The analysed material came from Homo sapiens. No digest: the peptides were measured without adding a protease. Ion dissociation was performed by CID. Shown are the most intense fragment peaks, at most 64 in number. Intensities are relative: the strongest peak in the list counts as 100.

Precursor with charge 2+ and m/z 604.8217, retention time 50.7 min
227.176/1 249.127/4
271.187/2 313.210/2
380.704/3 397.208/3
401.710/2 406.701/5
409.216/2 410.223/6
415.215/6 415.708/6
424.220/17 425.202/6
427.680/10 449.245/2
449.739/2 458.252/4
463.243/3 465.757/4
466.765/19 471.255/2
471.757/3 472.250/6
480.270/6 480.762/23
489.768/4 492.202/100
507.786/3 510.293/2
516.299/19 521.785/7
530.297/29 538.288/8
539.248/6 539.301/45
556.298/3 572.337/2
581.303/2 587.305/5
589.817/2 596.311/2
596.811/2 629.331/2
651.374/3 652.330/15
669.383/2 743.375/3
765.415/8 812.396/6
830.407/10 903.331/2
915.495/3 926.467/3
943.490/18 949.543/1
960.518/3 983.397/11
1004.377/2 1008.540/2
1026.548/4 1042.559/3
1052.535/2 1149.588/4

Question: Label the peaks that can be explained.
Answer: 249.13 is y2 +VM, 449.25 is y4 +SI, 1052.54 is y8, 313.21 is b2 +RR, 380.70 is b5^2+ +FWN, 424.22 is b6^2+ +S, 960.52 is b7 +I, 480.76 is b7^2+, 530.30 is b8^2+ +V, 629.33 is b4-17, 743.38 is b5-17, 830.41 is b6-17, 415.22 is b6-18^2+, 415.71 is b6-17^2+, 943.49 is b7-17, 471.76 is b7-18^2+, 472.25 is b7-17^2+, 1042.56 is b8-17, 521.79 is b8-17^2+, 596.31 is prec-17^2+, 596.81 is prec-17^2+ isotope

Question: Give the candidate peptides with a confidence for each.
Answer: RRFWNSIVM
Chance of being right: 99%
Probable second peptide in the scan: EEALILDNKY, 2+, precursor 604.31. Ions: 539.25 is y4, 556.30 is b5, 652.33 is y5, 669.38 is b6, 765.42 is y6, 1026.55 is b9